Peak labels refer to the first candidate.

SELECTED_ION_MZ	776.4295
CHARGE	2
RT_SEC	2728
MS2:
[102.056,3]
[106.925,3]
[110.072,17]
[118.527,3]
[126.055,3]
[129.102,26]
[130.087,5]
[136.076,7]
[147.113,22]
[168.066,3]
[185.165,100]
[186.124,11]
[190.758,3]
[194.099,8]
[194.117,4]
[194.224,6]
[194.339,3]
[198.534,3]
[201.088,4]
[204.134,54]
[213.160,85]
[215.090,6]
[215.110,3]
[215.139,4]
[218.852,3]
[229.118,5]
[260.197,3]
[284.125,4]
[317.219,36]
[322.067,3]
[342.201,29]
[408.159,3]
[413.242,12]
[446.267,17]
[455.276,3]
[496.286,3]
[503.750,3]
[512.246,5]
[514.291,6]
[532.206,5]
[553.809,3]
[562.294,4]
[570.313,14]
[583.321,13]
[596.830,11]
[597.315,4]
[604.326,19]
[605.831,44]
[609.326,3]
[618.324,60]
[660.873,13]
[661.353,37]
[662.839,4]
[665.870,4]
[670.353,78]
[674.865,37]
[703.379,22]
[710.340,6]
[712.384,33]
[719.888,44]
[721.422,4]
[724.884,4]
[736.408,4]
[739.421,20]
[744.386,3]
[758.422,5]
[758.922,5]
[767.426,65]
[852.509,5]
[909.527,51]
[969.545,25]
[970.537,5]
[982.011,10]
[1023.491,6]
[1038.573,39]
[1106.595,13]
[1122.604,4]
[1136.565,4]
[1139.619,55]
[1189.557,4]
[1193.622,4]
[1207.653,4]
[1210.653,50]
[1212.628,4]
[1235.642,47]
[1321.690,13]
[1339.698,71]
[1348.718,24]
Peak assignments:
y1 +K 147.11
y2 +G 204.13
y3 +I 317.22
y4 +E 446.27
y5 +H 583.32
y6 +R 739.42
y7 +L 852.51
y8 +G 909.53
y9 +E 1038.57
y10 +T 1139.62
y10²⁺ 570.31
y11 +A 1210.65
y11²⁺ 605.83
y12 +E 1339.70
y12²⁺ 670.35
y13²⁺ +V 719.89
b2 +LV 213.16
b3 +E 342.20
b4 +A 413.24
b5 +T 514.29
b9 969.55
b10 +H 1106.60
b10²⁺ 553.81
b11 +E 1235.64
b11²⁺ 618.32
b12 +I 1348.72
b12²⁺ 674.87
b13²⁺ +G 703.38
y1-H2O 129.10
y1-NH3 130.09
y2-H2O 186.12
y10-NH3 1122.60
y11-NH3 1193.62
y11-H2O²⁺ 596.83
y11-NH3²⁺ 597.32
y12-H2O 1321.69
y12-H2O²⁺ 661.35
b11-H2O²⁺ 609.33
a2 185.17
a11 1207.65
prec-H2O²⁺ 767.43
internal EA 201.09
internal VE 229.12
imm(E) 102.06
imm(H) 110.07
Ranked matches:
  LVEATEGLRHEIGK (prob. 0.99)
Modifications: none
Chemical formula: C67H114N20O22
Precursor error: +1.8 ppm
Backbone bonds with an ion: 13 of 13
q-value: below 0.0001
Source protein: Laminin subunit beta-2 (Lamb2, Q61292)
Position in protein: 1259-1272
Stretches of unproven order: none

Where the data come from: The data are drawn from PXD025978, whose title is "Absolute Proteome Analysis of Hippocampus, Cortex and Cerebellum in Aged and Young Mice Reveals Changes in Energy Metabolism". Derived from Mus musculus. Sample conditions: strain: C57BL/10J; extract: SDS lysate, MED FASP LysC and trypsin digest. Proteins were digested with trypsin. Peptides were fragmented with HCD and the spectra were recorded on Q Exactive HF.